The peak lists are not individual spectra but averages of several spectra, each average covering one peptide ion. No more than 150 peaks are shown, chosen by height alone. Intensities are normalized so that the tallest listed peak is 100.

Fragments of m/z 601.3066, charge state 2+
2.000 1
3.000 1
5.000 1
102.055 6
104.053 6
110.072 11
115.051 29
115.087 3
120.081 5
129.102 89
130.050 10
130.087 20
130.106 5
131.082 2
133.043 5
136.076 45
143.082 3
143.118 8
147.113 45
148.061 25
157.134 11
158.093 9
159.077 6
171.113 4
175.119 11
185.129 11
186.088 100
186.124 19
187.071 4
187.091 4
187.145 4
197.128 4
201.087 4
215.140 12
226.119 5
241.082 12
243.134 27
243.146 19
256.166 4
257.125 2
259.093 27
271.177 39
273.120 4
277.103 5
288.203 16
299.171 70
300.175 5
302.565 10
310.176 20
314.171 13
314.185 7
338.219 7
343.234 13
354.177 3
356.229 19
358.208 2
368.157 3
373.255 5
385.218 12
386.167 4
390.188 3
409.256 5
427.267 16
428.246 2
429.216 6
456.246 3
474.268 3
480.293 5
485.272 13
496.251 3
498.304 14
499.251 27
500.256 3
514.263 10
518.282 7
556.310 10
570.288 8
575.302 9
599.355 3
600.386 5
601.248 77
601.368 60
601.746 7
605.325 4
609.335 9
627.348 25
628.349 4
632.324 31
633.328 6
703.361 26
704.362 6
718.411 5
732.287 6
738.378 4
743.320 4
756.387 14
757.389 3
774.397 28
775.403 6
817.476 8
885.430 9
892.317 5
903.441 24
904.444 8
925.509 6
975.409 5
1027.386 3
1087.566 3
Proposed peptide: [+43.0058]-AAIEAAGGKIEE, probability 0.99
Mods: carbamylation on the N-terminus
Calculated mass: 1200.5986 Da
Cleavages seen: 11 of 11
From protein: Large ribosomal subunit protein uL15 (rplO, P02413)
Position in protein: 133-144
Species: Escherichia coli
Peak identities:
y1: 148.061
y2: 277.103
y3: 390.188
y4: 518.282
y5: 575.302
y6: 632.324
y7: 703.361
y8: 774.397
y9: 903.441
y11: 1087.566
b1: 115.051
b2: 186.088
b3: 299.171
b5: 499.251
b6: 570.288
b10: 925.509
y1-H2O: 130.050
y2-H2O: 259.093
y8-H2O: 756.387
y9-H2O: 885.430
a2: 158.093
a3: 271.177
internal AA-CO: 115.087
internal AA: 143.082
internal AI-CO: 157.134
internal AI: 185.129
internal GK: 186.124
internal EA: 201.087
internal IE-CO: 215.140
internal IE: 243.134
internal GGK: 243.146
internal AAGG: 257.125
internal AIE: 314.171
internal AGGK: 314.185
internal GGKI: 356.229
internal GKIE: 428.246
Imm-E: 102.055
b2 isotope: 187.091
b3 isotope: 300.175
b5 isotope: 500.256
y6 isotope: 633.328
y7 isotope: 704.362
y8-H2O isotope: 757.389
y8 isotope: 775.403
y9 isotope: 904.444

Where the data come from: Sampled organism(s): Escherichia coli. For these spectra the fragmentation method was HCD.